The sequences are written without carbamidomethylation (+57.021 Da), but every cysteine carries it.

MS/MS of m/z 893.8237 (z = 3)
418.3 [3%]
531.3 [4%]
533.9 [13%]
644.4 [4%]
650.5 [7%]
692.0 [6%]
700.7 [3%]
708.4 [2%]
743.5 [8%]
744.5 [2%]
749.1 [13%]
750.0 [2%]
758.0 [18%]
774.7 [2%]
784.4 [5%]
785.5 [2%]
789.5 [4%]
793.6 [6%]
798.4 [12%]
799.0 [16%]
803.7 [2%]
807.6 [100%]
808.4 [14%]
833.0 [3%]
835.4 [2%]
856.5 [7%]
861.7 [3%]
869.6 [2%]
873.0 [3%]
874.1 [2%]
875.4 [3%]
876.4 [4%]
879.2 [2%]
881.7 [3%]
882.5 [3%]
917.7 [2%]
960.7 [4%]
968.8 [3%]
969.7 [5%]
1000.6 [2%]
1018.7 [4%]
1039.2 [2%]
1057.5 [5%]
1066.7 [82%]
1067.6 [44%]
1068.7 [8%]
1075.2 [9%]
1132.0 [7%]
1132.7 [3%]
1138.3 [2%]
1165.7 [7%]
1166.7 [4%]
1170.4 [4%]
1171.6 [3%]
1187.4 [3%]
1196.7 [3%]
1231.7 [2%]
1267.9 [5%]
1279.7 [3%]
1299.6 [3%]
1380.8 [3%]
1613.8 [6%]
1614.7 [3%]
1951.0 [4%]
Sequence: AVVDHVSDSFLETNVPLLVLIEAAK
ID confidence: 0.99
Cleavages seen: 13 of 24
Fragment annotation:
418.3 [3%] y_4
531.3 [4%] y_5
533.9 [13%] y_10^2
644.4 [4%] y_6
650.5 [7%] b_12^2
692.0 [6%] b_13-H2O^2
700.7 [3%] ?
708.4 [2%] b_7
743.5 [8%] y_7
744.5 [2%] y_7+i
749.1 [13%] b_14-H2O^2
750.0 [2%] ?
758.0 [18%] b_14^2
774.7 [2%] ?
784.4 [5%] ?
785.5 [2%] ?
789.5 [4%] ?
793.6 [6%] ?
798.4 [12%] b_15-H2O^2 or y_22-H2O^3
799.0 [16%] ?
803.7 [2%] ?
807.6 [100%] b_15^2
808.4 [14%] ?
833.0 [3%] ?
835.4 [2%] ?
856.5 [7%] y_8
861.7 [3%] ?
869.6 [2%] ?
873.0 [3%] ?
874.1 [2%] ?
875.4 [3%] ?
876.4 [4%] ?
879.2 [2%] ?
881.7 [3%] ?
882.5 [3%] ?
917.7 [2%] ?
960.7 [4%] ?
968.8 [3%] ?
969.7 [5%] y_9
1000.6 [2%] ?
1018.7 [4%] b_19^2
1039.2 [2%] ?
1057.5 [5%] b_10
1066.7 [82%] y_10
1067.6 [44%] y_10+i
1068.7 [8%] ?
1075.2 [9%] b_20^2
1132.0 [7%] ?
1132.7 [3%] ?
1138.3 [2%] ?
1165.7 [7%] y_11
1166.7 [4%] y_11+i
1170.4 [4%] ?
1171.6 [3%] ?
1187.4 [3%] ?
1196.7 [3%] ?
1231.7 [2%] b_23^2
1267.9 [5%] ?
1279.7 [3%] y_12
1299.6 [3%] b_12
1380.8 [3%] y_13
1613.8 [6%] b_15
1614.7 [3%] b_15+i
1951.0 [4%] ?

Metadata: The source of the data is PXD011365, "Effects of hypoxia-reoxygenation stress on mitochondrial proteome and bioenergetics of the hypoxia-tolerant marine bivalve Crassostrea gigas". Species sampled: Magallana gigas. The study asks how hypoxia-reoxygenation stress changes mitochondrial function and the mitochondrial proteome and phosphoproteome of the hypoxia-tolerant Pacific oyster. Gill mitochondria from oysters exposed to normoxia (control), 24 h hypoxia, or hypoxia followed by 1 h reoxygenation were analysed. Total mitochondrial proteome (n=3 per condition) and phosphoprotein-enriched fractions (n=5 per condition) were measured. Digestion of the proteins employed trypsin. Fragment tolerance: 0.5 m/z.